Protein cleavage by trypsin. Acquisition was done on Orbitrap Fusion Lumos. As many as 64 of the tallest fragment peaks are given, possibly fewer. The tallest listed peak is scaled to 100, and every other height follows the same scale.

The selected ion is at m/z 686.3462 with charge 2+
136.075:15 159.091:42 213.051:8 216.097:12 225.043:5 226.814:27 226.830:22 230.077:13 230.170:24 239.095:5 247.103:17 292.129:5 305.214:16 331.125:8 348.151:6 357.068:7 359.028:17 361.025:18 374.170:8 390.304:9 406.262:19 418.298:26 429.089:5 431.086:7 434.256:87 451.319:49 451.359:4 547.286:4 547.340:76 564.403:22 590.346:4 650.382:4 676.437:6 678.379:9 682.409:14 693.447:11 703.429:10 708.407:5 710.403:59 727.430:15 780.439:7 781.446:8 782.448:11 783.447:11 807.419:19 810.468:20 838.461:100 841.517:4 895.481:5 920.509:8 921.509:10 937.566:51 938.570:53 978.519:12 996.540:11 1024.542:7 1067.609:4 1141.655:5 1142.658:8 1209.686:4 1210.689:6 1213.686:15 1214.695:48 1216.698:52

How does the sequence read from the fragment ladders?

Precursor m/z = 686.3462, charge = 2+, neutral mass = 1370.678 Da.

Starting from a proton (1.007), the b series reads from the N-terminus:
b1 418.298: +417.291 = L/I with the terminal +304.21
b2 547.340: +129.042 = E
b3 710.403: +163.063 = Y
b4 838.461: +128.058 = Q
b5 1024.542: +186.081 = W
From the last b ion to the whole peptide (MH+, less water): 329.13 = a gap of unknown composition

Combined: (+304.21)-LEYQW(329.13 Da). These steps give only the mass of each gap. Each L may be isoleucine.

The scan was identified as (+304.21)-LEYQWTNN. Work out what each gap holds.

Gap 329.13 -> TNN (329.134)
Whole peptide: calculated 1370.679 Da, measured 1370.678.

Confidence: 98%
Assigned peaks: {"247.103": "y2", "348.151": "y3", "418.298": "b1", "547.340": "b2", "710.403": "b3", "838.461": "b4", "1024.542": "b5", "230.077": "y2-NH3", "331.125": "y3-NH3", "390.304": "a1", "682.409": "a3", "810.468": "a4", "996.540": "a5", "136.075": "Y immonium", "159.091": "W immonium", "305.214": "tag ion"}